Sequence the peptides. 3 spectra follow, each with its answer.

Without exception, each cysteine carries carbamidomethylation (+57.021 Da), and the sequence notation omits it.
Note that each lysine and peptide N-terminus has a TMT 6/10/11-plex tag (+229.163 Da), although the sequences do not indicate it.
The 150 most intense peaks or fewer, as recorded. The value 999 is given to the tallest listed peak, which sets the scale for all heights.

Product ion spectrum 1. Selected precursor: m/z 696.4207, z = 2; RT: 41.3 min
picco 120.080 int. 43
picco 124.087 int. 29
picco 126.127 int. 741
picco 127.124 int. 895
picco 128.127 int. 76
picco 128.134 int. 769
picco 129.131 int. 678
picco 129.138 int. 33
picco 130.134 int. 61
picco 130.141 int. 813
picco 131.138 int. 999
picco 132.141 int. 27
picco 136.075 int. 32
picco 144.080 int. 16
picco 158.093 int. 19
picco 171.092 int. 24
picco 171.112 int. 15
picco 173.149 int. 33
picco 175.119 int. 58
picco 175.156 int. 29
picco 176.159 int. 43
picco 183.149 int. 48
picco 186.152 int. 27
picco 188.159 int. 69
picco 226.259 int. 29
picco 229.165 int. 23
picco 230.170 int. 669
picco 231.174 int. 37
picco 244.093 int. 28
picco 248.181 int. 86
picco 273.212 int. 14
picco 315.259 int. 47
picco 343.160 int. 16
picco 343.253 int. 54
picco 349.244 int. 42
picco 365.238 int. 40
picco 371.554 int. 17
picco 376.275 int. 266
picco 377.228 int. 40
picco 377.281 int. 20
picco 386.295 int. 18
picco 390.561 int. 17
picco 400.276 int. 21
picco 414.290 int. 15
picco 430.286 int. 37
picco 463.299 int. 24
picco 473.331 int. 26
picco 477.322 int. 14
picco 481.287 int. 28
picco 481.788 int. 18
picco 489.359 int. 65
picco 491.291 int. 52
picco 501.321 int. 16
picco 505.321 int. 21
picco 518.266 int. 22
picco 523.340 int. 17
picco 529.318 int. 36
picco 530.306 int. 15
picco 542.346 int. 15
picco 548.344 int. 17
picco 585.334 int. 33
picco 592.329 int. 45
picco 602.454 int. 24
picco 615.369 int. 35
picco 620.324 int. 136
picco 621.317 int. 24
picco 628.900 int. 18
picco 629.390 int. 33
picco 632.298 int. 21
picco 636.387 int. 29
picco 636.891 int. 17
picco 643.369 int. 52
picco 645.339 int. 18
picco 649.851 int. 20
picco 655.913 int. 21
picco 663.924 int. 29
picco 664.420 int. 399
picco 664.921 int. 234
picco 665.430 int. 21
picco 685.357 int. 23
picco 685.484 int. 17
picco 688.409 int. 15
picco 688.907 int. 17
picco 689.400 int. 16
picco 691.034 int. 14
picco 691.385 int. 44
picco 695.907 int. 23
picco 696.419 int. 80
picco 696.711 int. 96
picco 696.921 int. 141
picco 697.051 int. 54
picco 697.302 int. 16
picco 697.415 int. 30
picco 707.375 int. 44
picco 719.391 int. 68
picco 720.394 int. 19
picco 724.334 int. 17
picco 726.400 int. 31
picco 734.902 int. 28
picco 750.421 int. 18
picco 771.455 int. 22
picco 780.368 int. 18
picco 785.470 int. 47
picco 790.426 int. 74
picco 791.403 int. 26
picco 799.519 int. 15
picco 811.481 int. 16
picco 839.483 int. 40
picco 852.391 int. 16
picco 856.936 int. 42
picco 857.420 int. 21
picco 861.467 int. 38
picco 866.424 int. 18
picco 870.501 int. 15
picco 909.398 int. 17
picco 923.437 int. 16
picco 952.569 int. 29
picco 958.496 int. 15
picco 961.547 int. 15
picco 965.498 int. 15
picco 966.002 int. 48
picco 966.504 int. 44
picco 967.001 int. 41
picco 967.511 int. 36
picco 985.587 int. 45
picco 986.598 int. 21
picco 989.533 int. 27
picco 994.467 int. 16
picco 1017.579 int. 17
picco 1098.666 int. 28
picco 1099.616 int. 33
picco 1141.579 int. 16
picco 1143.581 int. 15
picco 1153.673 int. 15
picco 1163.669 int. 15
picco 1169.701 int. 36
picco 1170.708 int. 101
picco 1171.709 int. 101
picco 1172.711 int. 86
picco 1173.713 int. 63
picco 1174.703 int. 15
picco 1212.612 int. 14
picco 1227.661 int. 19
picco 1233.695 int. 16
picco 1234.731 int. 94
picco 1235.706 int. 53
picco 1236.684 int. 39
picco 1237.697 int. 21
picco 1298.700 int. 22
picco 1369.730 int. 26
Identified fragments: {"376.28": "y1", "489.36": "y2", "343.25": "b1", "400.28": "b2", "529.32": "b3", "685.48": "y4-CH4SO", "799.52": "y5-CH4SO", "985.59": "y7-CH4SO", "726.40": "b5-CH4SO", "839.48": "b6-CH4SO", "952.57": "b7-CH4SO", "315.26": "a1", "501.32": "a3", "664.42": "precursor-CH4SO++", "696.42": "precursor++", "230.17": "intact tag", "126.13": "reporter", "127.12": "reporter", "128.13": "reporter", "128.13": "reporter", "129.13": "reporter", "129.14": "reporter", "130.13": "reporter", "130.14": "reporter", "131.14": "reporter", "132.14": "reporter isotope", "231.17": "intact tag isotope", "377.28": "y1 isotope", "664.92": "precursor-CH4SO++ isotope", "986.60": "y7-CH4SO isotope"}
Peptide call: LGENM(ox)ILK
Reliability: high, 90%
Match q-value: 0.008
Protein: Elongation factor Ts, mitochondrial (TSFM, P43897)
Location: 193-200

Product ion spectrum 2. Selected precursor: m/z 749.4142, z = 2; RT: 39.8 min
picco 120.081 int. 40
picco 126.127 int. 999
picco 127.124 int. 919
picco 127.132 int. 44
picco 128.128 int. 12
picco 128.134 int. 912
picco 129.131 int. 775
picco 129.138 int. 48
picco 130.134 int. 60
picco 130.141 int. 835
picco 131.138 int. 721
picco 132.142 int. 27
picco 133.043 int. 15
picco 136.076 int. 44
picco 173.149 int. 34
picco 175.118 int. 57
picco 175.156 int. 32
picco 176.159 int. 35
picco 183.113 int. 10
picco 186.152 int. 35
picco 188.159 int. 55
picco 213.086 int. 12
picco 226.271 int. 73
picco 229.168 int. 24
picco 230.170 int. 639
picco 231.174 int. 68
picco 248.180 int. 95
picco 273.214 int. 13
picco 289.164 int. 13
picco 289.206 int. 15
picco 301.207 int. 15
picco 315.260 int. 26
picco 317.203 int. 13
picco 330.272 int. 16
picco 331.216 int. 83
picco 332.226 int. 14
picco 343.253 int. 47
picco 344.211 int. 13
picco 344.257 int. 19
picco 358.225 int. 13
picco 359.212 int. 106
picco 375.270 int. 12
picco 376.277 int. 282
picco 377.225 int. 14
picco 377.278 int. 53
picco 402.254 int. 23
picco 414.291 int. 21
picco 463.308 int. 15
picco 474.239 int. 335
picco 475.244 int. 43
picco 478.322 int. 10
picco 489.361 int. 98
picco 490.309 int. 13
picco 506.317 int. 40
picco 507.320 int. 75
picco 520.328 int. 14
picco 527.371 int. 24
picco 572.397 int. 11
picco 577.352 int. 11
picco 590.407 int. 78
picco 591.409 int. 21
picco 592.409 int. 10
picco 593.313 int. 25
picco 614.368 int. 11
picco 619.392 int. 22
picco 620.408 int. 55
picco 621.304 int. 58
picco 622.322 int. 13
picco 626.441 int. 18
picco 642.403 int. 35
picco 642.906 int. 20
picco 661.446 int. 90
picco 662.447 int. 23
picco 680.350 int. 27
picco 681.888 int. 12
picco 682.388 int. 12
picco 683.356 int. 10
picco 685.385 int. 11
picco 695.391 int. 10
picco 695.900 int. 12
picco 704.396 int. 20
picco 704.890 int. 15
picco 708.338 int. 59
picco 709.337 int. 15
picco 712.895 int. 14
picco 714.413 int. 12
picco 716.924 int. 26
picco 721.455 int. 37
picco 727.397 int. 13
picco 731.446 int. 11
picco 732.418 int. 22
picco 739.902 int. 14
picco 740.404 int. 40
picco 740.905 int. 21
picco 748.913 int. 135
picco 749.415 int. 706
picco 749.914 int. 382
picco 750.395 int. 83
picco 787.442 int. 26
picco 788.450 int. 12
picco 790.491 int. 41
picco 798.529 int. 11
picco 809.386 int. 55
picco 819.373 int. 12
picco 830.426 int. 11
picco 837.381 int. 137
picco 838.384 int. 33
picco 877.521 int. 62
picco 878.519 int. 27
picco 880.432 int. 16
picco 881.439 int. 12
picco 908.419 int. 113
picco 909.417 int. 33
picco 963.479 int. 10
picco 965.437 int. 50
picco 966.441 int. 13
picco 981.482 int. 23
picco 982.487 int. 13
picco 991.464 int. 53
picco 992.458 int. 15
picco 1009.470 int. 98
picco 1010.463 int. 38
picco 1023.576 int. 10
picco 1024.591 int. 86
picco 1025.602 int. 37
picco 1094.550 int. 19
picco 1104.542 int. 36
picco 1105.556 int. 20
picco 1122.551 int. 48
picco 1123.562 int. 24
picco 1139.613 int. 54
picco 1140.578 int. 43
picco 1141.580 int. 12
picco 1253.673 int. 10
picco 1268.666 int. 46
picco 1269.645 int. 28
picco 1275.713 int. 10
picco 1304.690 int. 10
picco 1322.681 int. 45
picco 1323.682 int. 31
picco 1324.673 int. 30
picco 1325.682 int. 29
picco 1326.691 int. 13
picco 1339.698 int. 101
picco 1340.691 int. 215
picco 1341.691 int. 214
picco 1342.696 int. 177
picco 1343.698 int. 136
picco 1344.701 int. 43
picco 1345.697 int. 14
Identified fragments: {"376.28": "y1", "489.36": "y2", "590.41": "y3", "661.45": "y4", "790.49": "y5", "877.52": "y6", "1024.59": "y7", "1139.61": "y8", "359.21": "b1", "474.24": "b2", "621.30": "b3", "708.34": "b4", "837.38": "b5", "908.42": "b6", "1009.47": "b7", "1122.55": "b8", "572.40": "y3-H2O", "819.37": "b5-H2O", "991.46": "b7-H2O", "1104.54": "b8-H2O", "331.22": "a1", "593.31": "a3", "809.39": "a5", "1094.55": "a8", "740.40": "precursor-H2O++", "749.42": "precursor++", "120.08": "imm F", "230.17": "intact tag", "126.13": "reporter", "127.12": "reporter", "127.13": "reporter", "128.13": "reporter", "128.13": "reporter", "129.13": "reporter", "129.14": "reporter", "130.13": "reporter", "130.14": "reporter", "131.14": "reporter", "132.14": "reporter isotope", "231.17": "intact tag isotope", "377.28": "y1 isotope", "475.24": "b2 isotope", "591.41": "y3 isotope", "592.41": "y3 2nd isotope", "662.45": "y4 isotope", "709.34": "b4 isotope", "740.91": "precursor-H2O++ isotope", "749.91": "precursor++ isotope", "838.38": "b5 isotope", "878.52": "y6 isotope", "909.42": "b6 isotope", "1025.60": "y7 isotope", "1123.56": "b8 isotope"}
Peptide call: EDFSEATLK
Reliability: very high, 99%
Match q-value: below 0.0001
Protein: Quinone oxidoreductase PIG3 (TP53I3, Q53FA7)
Location: 195-203

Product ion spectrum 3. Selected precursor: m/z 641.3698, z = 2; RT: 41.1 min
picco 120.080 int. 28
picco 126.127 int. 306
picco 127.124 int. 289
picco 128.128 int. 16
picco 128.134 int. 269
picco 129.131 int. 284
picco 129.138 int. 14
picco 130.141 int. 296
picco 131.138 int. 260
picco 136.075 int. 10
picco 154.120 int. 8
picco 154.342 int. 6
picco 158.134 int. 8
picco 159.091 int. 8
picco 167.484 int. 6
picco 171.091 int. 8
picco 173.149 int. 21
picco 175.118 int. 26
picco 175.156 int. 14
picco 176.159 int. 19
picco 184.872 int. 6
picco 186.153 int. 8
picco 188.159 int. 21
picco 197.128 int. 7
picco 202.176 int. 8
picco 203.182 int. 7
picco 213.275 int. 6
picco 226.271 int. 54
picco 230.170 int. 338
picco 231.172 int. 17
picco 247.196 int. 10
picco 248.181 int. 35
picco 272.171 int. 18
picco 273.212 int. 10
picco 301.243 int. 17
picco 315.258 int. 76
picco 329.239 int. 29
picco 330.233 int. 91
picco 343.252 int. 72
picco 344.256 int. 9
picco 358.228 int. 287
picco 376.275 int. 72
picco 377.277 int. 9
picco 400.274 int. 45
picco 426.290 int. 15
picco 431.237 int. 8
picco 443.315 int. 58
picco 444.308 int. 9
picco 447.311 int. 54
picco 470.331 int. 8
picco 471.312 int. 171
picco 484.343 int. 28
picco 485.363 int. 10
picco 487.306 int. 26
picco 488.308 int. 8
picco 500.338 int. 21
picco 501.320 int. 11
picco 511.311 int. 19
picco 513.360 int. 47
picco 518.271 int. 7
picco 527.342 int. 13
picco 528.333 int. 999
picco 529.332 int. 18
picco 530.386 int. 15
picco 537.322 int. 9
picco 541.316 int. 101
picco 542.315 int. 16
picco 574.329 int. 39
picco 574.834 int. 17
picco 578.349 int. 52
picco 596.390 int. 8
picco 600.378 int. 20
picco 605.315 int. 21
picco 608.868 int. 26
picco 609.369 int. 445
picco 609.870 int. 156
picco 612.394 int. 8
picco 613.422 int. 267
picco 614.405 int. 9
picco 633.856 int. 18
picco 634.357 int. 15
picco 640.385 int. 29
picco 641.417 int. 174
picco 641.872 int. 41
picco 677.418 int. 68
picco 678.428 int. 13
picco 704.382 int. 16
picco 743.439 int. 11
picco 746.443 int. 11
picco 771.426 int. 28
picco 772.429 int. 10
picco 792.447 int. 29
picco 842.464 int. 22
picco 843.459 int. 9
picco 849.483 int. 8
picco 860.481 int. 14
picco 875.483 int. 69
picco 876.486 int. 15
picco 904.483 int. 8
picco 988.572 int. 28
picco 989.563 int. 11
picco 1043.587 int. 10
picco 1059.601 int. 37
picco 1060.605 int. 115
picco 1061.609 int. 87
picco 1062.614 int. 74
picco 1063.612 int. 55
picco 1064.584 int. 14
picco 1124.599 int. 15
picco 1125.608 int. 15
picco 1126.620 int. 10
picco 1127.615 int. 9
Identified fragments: {"376.28": "y1", "447.31": "y2", "578.35": "y3", "677.42": "y4", "792.45": "y5", "343.25": "b1", "605.32": "b3", "704.38": "b4", "875.48": "y6-CH4SO", "426.29": "b2-CH4SO", "541.32": "b3-CH4SO", "640.39": "b4-CH4SO", "771.43": "b5-CH4SO", "842.46": "b6-CH4SO", "315.26": "a1", "609.37": "precursor-CH4SO++", "230.17": "intact tag", "126.13": "reporter", "127.12": "reporter", "128.13": "reporter", "128.13": "reporter", "129.13": "reporter", "129.14": "reporter", "130.14": "reporter", "131.14": "reporter", "231.17": "intact tag isotope", "344.26": "b1 isotope", "377.28": "y1 isotope", "542.32": "b3-CH4SO isotope", "609.87": "precursor-CH4SO++ isotope", "678.43": "y4 isotope", "772.43": "b5-CH4SO isotope", "876.49": "y6-CH4SO isotope"}
Peptide call: LM(ox)DVMAK
Reliability: high, 90%
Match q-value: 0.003
Protein: Splicing factor 3A subunit 3 (SF3A3, Q12874)
Location: 18-24

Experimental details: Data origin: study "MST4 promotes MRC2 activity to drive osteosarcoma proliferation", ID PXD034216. Species sampled: Homo sapiens. Cell pellets lysed in SDT buffer, FASP trypsin digestion, TMT 6-plex labelling, high-pH reverse-phase fractionation, nanoLC C18 separation, Orbitrap data-dependent top10 HCD acquisition in positive mode. Sample conditions: strain: SaOS-2; material: osteosarcoma cells; tmt mix: MST4 overexpression and empty vector control, three replicates each. The proteins had been digested by trypsin. Fragmentation: HCD; instrument: Orbitrap Fusion.